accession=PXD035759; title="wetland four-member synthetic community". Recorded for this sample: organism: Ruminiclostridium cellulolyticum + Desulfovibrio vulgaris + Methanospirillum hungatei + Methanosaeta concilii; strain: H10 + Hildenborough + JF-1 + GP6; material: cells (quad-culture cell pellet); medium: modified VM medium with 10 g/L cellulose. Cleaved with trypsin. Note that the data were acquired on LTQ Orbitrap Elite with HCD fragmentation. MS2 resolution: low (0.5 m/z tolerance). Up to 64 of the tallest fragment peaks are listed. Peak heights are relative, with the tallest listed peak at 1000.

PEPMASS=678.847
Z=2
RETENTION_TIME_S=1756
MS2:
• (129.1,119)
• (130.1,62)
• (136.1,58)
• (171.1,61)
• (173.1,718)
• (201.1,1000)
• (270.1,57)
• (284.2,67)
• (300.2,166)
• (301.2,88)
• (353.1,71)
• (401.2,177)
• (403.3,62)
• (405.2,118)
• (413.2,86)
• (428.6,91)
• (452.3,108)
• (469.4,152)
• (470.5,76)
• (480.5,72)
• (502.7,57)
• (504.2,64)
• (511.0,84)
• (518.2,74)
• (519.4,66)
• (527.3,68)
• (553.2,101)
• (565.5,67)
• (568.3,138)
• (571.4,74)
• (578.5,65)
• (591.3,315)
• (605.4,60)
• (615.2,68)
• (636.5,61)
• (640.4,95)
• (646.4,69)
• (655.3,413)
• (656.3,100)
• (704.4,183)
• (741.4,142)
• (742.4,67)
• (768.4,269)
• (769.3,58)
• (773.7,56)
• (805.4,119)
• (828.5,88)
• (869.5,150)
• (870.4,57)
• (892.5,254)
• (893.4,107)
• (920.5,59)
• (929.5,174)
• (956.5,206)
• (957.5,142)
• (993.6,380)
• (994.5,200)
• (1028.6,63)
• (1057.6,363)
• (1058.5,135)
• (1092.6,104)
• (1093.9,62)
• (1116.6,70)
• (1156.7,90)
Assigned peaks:
| m/z | ion |
|---|---|
| 201.1 | b2 |
| 173.1 | a2 |
| 655.3 | y5 |
| 1057.6 | y9 |
| 768.4 | y6 |
| 956.5 | y8 |
| 401.2 | b4 |
| 300.2 | b3 |
| 469.4 | y3 |
| 869.5 | y7 |
| 957.5 | y8 isotope |
| 568.3 | y4 |
| 1058.5 | y9 isotope |
| 656.3 | y5 isotope |
| 1156.7 | y10 |
| 571.4 | b6-H2O |
| 769.3 | y6 isotope |
ID: SLVTSTLSVM(ox)M(ox)R [very high, 99%]
Elemental formula: C55H101N15O20S2
Calculated mass: 1355.6789 Da
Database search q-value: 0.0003
Protein's organism: Ruminiclostridium cellulolyticum
Measured neutral mass: 1355.679 Da
Stretches of unproven order: S1-L2, M10-R12